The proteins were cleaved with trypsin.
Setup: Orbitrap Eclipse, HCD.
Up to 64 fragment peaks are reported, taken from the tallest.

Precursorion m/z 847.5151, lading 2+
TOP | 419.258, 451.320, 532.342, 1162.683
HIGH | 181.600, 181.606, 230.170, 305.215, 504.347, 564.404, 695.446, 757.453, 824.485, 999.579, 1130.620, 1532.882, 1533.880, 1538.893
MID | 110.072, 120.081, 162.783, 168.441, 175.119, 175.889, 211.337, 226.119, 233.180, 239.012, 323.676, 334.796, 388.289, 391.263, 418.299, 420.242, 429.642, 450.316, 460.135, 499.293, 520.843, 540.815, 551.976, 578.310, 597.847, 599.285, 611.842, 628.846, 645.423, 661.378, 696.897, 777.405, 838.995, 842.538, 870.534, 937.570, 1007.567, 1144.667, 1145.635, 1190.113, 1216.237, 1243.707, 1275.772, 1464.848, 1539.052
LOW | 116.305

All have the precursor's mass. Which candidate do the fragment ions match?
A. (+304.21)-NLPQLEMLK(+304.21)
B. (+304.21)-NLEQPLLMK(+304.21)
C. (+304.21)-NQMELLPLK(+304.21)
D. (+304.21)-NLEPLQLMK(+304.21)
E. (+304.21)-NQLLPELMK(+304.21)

A
Tally of matched b and y ions: 14 for A, 9 for B, 6 for C, 9 for D and 8 for E.

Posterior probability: 0.99
Fragment annotation: 451.32: y1; 564.40: y2; 695.45: y3; 824.49: y4; 937.57: y5; 1162.68: y7; 1275.77: y8; 419.26: b1; 532.34: b2; 757.45: b4; 870.53: b5; 999.58: b6; 1130.62: b7; 1243.71: b8; 1144.67: y7-18; 391.26: a1; 504.35: a2; 842.54: a5; 839.00: p-17(2+); 226.12: internal PQ; 599.29: internal PQLEM; 305.22: intact tag